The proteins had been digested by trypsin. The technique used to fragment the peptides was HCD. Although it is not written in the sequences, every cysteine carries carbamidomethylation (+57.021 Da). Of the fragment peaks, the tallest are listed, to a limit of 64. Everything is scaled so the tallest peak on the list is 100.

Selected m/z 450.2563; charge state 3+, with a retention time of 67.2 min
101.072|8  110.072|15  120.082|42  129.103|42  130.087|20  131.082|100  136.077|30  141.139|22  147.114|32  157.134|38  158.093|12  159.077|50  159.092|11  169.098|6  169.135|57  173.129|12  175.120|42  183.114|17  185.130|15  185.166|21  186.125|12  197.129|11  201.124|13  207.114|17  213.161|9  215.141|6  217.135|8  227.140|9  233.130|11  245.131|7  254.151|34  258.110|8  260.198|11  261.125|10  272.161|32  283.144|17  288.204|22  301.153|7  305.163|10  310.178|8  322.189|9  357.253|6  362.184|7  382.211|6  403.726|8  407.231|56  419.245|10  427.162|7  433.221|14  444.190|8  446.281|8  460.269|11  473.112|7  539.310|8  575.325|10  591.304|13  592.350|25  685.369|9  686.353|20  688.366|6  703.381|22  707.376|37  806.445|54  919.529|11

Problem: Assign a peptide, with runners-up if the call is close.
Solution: SALSAIVN[+0.9840]GKPYK
Estimated confidence: 0.99

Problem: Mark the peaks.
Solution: 131.082 is a2 | 407.231 is y3 | 806.445 is y7 | 159.077 is b2 | 129.103 is y1-H2O | 157.134 is internal AL-CO | 707.376 is y6 | 254.151 is b3-H2O | 147.114 is y1 | 272.161 is b3 | 136.077 is imm. Y | 592.350 is y5 | 185.166 is internal IV-CO | 130.087 is y1-NH3 | 183.114 is internal LS-H2O | 185.130 is internal AL | 201.124 is internal LS | 173.129 is internal LS-CO | 186.125 is internal GK | 919.529 is y8 | 460.269 is y8++ | 233.130 is internal PY-CO | 575.325 is y5-NH3 | 261.125 is internal PY | 213.161 is internal IV | 403.726 is y7++ | 310.178 is y2 | 301.153 is internal N[+0.9840]GK

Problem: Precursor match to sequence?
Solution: The expected m/z is 450.2539, making the error +5.4 ppm.

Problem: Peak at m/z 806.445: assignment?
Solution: At m/z 806.445 the ion is y7, which denotes the last 7 residues (VNGKPYK), charge 1+.